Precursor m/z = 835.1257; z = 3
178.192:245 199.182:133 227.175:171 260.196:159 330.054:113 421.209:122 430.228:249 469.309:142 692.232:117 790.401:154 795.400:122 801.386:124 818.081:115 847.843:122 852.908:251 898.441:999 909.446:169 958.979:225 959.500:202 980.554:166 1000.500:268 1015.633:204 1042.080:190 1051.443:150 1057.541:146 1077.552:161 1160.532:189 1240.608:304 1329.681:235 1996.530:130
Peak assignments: y2 (260.20), y9 (1015.63), y19(2+) (1042.08), b4 (421.21), b15(2+) (795.40), b16(2+) (852.91), b17(2+) (909.45), b18(2+) (958.98), b19-H2O(2+) (1000.50), b20-NH3(2+) (1057.54)
Best match: LGYSPLHQAAQQGHTDIVTLLLK, probability 90%
Modifications: none
Monoisotopic mass: 2502.3595 Da
Mass error: -1.7 ppm
Taxon: Homo sapiens
Neutral mass: 2502.355 Da

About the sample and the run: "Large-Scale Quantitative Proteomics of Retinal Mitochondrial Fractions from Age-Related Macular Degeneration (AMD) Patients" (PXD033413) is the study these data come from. Biological source: Homo sapiens. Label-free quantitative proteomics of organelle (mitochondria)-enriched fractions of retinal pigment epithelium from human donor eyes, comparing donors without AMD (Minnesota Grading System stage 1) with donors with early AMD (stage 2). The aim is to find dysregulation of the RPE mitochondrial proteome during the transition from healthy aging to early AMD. Conditions of this sample: material: retinal pigment epithelium, organelle-enriched fraction; clinical group: no AMD (Minnesota Grading System stage 1). Digested with trypsin. Run on Orbitrap Fusion Lumos.